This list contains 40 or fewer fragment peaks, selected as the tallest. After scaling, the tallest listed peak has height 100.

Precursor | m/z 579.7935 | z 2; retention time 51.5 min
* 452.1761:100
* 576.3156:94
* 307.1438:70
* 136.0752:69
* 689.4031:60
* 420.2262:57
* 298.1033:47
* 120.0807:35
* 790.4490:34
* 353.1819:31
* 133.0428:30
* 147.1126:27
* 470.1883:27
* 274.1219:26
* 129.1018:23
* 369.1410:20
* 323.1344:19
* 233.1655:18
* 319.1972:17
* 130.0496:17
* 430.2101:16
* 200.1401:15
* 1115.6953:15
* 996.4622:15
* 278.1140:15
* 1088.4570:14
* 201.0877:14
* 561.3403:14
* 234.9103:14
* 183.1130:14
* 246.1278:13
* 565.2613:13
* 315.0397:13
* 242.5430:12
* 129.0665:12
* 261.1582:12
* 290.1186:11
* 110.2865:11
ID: (-17.03)-QGEATLGVIC(+57.02)K
Confidence: 99%
Molecular formula: C49H83N13O17S
Intensity explained: 64%
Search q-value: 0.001
Residues the ladder does not order: Q1-E3, G7-V8
Peak identities:
y1-H2O 129.1018
imm C(cam) 133.0428
y1 147.1126
int EA 201.0877
int IC(+57.02)-CO 246.1278
int IC(+57.02) 274.1219
y2-NH3 290.1186
b3 298.1033
y2 307.1438
b4 369.1410
y3 420.2262
int GVIC(+57.02) 430.2101
b5-H2O 452.1761
b5 470.1883
b6-H2O 565.2613
y5 576.3156
y6 689.4031
y7 790.4490

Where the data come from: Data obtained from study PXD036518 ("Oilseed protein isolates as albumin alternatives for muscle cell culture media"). Alkaline extraction (pH 12.5), acid precipitation (pH 4.5), resolubilization at pH 7.2, 3 kDa ultrafiltration; DTT/IAA, S-trap trypsin digestion; nanoLC C18 100-min gradient, Orbitrap Exploris 480 DDA. Sample details: organism: Brassica napus; material: rapeseed protein isolate; extract: alkaline extraction, acid precipitation, soluble at pH 7.2, ultrafiltration 3 kDa. Proteins were cut into peptides with trypsin. Instrument: Orbitrap Exploris 480, HCD.